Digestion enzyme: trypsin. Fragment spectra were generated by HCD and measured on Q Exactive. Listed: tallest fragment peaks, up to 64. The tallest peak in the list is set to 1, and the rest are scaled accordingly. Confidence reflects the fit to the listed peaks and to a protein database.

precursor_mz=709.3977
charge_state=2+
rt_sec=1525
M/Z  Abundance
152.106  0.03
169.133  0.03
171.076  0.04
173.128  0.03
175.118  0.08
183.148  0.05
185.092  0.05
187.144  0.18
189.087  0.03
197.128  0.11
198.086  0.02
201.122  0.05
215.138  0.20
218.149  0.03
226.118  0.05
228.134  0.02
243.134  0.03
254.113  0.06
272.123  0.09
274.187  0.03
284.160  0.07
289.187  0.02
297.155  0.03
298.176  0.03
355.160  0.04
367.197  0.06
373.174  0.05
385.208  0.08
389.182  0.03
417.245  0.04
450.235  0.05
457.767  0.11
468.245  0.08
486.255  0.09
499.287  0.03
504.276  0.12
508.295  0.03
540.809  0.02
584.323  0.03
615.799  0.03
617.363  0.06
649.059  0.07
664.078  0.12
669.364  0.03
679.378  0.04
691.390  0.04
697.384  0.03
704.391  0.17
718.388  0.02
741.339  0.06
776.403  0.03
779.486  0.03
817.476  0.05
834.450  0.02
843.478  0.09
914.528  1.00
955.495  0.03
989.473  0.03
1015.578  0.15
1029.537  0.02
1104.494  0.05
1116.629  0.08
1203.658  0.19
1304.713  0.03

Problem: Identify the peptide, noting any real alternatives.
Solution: LTSTTPISLSQAAK (confidence 99%)

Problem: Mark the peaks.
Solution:
ion	m/z
b9	914.528
b2	215.138
y12	1203.658
a2	187.144
y7	704.391
y10	1015.578
b5	504.276
y9²⁺	457.767
b2-H2O	197.128
b5-H2O	486.255
y11	1116.629
b4-H2O	385.208
b3-H2O	284.160
y6	617.363
y8	817.476
y2-NH3	201.122
internal TS-H2O	171.076
y4	417.245
internal PIS	298.176
y10-H2O²⁺	499.287
y2	218.149
internal TS	189.087
y10²⁺	508.295
y13	1304.713
y3	289.187